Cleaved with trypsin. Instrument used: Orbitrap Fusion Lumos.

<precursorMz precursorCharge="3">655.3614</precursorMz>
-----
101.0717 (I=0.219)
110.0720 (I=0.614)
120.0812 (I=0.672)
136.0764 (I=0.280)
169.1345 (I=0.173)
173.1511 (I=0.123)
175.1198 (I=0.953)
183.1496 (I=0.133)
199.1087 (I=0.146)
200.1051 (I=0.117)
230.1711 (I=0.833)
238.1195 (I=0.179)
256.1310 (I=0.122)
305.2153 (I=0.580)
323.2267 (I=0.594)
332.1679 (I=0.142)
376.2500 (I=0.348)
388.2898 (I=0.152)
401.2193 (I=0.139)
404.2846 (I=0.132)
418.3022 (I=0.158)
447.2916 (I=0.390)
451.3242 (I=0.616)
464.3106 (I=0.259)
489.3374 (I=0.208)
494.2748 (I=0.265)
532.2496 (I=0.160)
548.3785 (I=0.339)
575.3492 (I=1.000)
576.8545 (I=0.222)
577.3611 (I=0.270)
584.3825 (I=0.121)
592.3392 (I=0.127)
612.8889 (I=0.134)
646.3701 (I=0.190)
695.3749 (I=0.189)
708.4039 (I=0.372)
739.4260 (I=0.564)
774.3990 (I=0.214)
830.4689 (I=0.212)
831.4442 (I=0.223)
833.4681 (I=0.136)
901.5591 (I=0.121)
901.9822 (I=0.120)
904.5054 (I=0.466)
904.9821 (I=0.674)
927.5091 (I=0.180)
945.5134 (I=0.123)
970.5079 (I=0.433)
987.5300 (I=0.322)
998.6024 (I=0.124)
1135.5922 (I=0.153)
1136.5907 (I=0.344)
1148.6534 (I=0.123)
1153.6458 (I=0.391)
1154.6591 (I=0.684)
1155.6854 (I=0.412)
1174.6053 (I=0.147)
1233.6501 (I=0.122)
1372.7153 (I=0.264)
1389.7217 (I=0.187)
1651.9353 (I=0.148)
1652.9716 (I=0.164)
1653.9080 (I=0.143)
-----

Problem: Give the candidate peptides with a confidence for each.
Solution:
- (tmtpro)-AAQPTGFPVFSRPER | 99%

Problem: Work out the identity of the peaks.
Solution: 101.0717 imm. Q, 120.0812 imm. F, 175.1198 y(1), 238.1195 internal PTG-H2O, 256.1310 internal PTG, 305.2153 tag ion, 376.2500 b(1), 401.2193 y(3), 447.2916 b(2), 494.2748 y(8)(2+), 575.3492 b(3), 695.3749 y(12)(2+), 774.3990 y(6)-NH3, 830.4689 b(6), 970.5079 y(8)-NH3, 987.5300 y(8), 1174.6053 y(10)-NH3, 1372.7153 y(12)-NH3, 1389.7217 y(12)

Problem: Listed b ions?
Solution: b1, b2, b3 and b6.

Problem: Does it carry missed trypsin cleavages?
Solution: It has none.

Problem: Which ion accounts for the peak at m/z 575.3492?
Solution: Peak m/z 575.3492 -> b(3): the first 3 residues (AAQ), charge 1+.